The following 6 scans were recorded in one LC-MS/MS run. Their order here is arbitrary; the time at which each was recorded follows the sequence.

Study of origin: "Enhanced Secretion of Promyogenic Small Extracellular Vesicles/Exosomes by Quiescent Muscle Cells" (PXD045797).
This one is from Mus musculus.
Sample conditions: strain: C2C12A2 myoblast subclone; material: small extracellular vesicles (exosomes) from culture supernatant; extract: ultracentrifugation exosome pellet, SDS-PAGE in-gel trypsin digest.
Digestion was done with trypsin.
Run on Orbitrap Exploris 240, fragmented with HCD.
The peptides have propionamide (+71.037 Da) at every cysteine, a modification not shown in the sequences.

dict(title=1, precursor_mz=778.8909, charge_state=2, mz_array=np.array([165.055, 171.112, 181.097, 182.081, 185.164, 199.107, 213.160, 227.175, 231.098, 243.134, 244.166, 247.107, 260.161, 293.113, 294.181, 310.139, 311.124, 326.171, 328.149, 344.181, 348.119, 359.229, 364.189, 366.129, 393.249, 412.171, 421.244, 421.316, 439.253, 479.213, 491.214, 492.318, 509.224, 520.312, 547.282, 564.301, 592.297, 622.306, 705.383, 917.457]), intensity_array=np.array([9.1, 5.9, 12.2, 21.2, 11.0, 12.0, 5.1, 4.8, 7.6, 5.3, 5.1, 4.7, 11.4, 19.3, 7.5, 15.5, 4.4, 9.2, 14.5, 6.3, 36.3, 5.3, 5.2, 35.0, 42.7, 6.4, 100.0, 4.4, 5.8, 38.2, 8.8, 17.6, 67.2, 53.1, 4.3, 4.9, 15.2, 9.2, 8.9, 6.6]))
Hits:
1) DSYLILETLPTEY [secure]
Peak annotations: 171.112: internal PT-CO, 181.097: internal PT-H2O, 182.081: y1, 199.107: internal PT, 227.175: internal LI, 231.098: internal ET, 243.134: internal LE, 293.113: y2-H2O, 310.139: internal PTE-H2O, 311.124: y2, 326.171: internal LET-H2O, 328.149: internal PTE, 344.181: internal LET, 348.119: b3-H2O, 364.189: internal SYL, 366.129: b3, 412.171: y3, 479.213: b4, 491.214: y4-H2O, 509.224: y4, 564.301: a5, 592.297: b5, 622.306: y5, 705.383: b6, 917.457: b8-H2O
Elution time: 41.9 minutes

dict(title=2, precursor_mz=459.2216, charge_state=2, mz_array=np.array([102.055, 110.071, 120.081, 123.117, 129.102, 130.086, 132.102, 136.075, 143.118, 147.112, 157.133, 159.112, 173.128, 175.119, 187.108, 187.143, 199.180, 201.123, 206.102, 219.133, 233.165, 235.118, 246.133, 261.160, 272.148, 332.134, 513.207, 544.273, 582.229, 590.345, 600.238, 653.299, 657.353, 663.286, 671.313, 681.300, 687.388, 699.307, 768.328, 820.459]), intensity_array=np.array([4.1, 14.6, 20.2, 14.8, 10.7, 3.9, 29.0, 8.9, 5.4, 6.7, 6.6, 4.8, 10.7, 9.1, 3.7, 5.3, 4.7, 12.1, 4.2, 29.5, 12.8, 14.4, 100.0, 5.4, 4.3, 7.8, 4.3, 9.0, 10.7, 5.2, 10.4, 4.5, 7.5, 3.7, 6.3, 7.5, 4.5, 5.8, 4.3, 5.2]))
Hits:
1) HPDYSVSL [secure]
Peak annotations: 110.071: immonium H, 132.102: y1, 136.075: immonium Y, 201.123: y2-H2O, 219.133: y2, 235.118: b2, 332.134: b3-H2O, 513.207: b4, 582.229: b5-H2O, 600.238: b5, 671.313: a6, 681.300: b6-H2O, 699.307: b6, 768.328: b7-H2O
Elution time: 21.5 minutes

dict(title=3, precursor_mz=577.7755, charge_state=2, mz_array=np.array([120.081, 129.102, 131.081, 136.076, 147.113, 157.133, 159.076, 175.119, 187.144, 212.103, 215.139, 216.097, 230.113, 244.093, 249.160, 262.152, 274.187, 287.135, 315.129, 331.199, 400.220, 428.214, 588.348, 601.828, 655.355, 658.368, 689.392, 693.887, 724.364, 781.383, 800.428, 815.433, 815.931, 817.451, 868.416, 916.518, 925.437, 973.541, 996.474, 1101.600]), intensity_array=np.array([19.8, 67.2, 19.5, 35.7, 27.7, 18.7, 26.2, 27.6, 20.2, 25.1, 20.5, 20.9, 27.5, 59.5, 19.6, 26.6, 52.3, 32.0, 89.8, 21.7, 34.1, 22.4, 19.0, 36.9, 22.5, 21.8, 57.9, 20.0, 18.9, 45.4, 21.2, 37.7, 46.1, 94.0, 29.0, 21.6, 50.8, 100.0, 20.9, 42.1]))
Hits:
1) ASAGSGSFTDVR [secure]
Peak annotations: 120.081: immonium F, 131.081: a2, 159.076: b2, 175.119: y1, 212.103: b3-H2O, 216.097: internal SAG, 230.113: b3, 274.187: y2, 287.135: b4, 724.364: y6, 781.383: y7, 868.416: y8, 925.437: y9, 996.474: y10
Elution time: 16.7 minutes

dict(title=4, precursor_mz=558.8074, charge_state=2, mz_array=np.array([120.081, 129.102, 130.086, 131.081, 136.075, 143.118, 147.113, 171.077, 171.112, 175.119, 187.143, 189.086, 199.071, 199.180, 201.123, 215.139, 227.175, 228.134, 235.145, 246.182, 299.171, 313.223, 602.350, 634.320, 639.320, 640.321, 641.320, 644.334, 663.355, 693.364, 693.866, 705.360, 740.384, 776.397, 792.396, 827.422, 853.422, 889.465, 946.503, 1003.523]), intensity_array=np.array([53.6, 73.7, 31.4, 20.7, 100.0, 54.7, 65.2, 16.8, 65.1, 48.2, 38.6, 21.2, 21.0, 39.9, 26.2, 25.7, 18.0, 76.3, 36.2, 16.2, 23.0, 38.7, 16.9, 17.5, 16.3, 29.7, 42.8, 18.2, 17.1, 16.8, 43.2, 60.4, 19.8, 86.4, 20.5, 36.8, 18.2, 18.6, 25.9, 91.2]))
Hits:
1) IGGLAAQEVMK [secure]
Peak annotations: 129.102: y1-H2O, 130.086: y1-NH3, 143.118: a2, 147.113: y1, 171.112: b2, 228.134: b3, 299.171: internal GGLA, 634.320: y5, 705.360: y6, 776.397: y7, 946.503: y9, 1003.523: y10
Elution time: 20.8 minutes

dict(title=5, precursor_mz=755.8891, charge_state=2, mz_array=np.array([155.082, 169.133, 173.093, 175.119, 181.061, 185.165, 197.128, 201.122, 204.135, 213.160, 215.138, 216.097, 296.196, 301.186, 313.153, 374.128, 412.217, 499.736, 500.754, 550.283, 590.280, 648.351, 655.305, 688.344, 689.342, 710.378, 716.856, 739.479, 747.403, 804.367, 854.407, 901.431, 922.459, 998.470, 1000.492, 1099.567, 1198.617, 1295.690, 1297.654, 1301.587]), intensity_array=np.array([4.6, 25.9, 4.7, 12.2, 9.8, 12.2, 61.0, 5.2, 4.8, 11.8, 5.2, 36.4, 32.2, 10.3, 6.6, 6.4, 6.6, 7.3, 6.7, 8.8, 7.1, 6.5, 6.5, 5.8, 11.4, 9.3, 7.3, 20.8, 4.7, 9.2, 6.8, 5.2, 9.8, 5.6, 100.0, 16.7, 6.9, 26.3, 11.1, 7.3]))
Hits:
1) SQPVVPVDVEDQAK [secure]
Peak annotations: 169.133: internal PV-CO, 197.128: internal PV, 201.122: y2-NH3, 216.097: b2, 296.196: internal PVV, 313.153: b3, 412.217: b4, 500.754: y9²⁺, 550.283: y10²⁺, 590.280: y5, 648.351: y12²⁺, 689.342: y6, 804.367: y7, 1000.492: y9, 1099.567: y10, 1198.617: y11, 1295.690: y12
Elution time: 21.0 minutes

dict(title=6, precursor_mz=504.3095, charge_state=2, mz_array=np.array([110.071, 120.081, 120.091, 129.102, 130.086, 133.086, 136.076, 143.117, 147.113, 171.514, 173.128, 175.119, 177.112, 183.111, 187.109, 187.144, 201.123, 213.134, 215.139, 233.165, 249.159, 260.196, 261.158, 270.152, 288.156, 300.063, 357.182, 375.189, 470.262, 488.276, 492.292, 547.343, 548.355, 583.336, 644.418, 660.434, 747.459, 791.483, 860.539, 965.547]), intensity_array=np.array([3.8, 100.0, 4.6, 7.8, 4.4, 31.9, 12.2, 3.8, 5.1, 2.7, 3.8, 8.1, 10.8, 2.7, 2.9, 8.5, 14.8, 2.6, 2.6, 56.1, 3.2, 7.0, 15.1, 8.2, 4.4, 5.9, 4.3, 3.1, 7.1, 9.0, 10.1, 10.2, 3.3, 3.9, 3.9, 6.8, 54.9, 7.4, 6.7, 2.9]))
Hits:
1) FLSLSSLLK [secure]
Peak annotations: 120.081: immonium F, 129.102: y1-H2O, 130.086: y1-NH3, 147.113: y1, 173.128: internal LS-CO, 183.111: internal LS-H2O, 201.123: internal LS, 233.165: a2, 260.196: y2, 261.158: b2, 288.156: internal SLS, 375.189: internal SLSS, 547.343: y5, 660.434: y6, 747.459: y7, 860.539: y8
Elution time: 33.2 minutes